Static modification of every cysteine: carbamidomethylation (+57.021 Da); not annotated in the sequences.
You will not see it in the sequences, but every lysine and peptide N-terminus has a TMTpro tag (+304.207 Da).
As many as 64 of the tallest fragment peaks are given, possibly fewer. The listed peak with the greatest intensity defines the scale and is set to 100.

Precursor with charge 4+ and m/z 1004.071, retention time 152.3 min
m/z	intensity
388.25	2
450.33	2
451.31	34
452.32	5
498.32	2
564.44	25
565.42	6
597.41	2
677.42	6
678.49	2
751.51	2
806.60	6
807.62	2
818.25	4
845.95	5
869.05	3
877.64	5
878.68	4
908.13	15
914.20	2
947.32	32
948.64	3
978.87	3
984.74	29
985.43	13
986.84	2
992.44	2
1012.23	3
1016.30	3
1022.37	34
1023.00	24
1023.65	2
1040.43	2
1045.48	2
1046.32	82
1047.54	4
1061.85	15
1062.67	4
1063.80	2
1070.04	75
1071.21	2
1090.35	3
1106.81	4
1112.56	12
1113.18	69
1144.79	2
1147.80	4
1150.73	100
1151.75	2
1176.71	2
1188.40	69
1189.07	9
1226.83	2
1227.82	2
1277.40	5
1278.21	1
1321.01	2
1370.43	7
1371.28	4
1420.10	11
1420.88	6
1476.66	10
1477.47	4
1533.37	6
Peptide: VLCELADLQ(deam)DKEVGDGTTSVVIIAAELLK
Match confidence: 20%
Could also be: VLCELADLQDKEVGDGTTSVVIIAAELLK isolated at M+1 - 15%; something else - 65%
The 1 Da shift has two readings: isotope or deamidation.
Peak assignments (first sequence): 451.31: y1; 564.44: y2; 806.60: y4; 877.64: y5; 948.64: y6; 1061.85: y7; 1070.04: y25³⁺; 1113.18: y26³⁺; 677.42: b3; 1420.10: b21²⁺; 1476.66: b22²⁺; 1533.37: b23²⁺; 452.32: y1 13C; 565.42: y2 13C; 678.49: b3 13C; 807.62: y4 13C; 878.68: y5 13C; 1062.67: y7 13C

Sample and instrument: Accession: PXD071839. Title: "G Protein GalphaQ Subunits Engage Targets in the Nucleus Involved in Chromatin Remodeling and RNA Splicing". The sample analysed here came from Homo sapiens. The sample: strain: HEK293A; material: cells; extract: streptavidin pulldown of biotinylated proteins; multiplexed conditions: Galphaq(Q209L)-TurboID, Galphaq(wild type)-TurboID, TurboID-CaaX control. Proteolysis: trypsin. For these measurements the instrument was Orbitrap Fusion and fragmentation was done by CID. Low-resolution MS/MS; allow 0.5 m/z on fragment masses.